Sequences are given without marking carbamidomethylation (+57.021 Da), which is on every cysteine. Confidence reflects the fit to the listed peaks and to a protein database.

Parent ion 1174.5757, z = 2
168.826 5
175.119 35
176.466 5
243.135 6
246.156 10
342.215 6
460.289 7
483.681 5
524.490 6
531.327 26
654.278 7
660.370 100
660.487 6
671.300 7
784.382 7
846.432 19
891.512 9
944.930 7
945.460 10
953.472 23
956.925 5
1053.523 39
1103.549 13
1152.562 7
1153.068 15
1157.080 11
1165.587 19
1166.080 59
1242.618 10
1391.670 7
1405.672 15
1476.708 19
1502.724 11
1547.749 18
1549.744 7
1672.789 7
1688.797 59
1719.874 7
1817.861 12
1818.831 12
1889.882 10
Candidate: LEAENNLAAYRQEADEATLAR (almost certain)
Chemical formula: C98H158N30O37; Calculated mass: 2347.1404 Da; Error: -1.5 ppm; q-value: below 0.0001; Protein: Glial fibrillary acidic protein (GFAP, P14136); Protein positions: 163-183; Species: Homo sapiens; Measured neutral mass: 2347.137 Da; Stretches of unproven order: L1-E2, A3-E4, A8-R11, Q12-E13, A14-D15, T18-L19
Matched peaks: 175.119: y1, 243.135: b2, 246.156: y2, 342.215: y3-NH3, 460.289: y4, 531.327: y5, 654.278: b6-NH3, 660.370: y6, 671.300: b6, 784.382: b7, 846.432: y8, 944.930: b17++, 953.472: y17++, 1053.523: y19++, 1103.549: y10, 1165.587: parent-H2O++, 1166.080: parent-NH3++, 1242.618: y11-NH3, 1405.672: y12-NH3, 1476.708: y13-NH3, 1502.724: b13, 1547.749: y14-NH3, 1688.797: b15, 1817.861: b16

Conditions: The sample was obtained from Homo sapiens. Sample conditions: material: retinal pigment epithelium, organelle-enriched fraction; clinical group: early AMD (Minnesota Grading System stage 2). Enzymatic digestion was performed using trypsin. Data acquired on Orbitrap Fusion Lumos.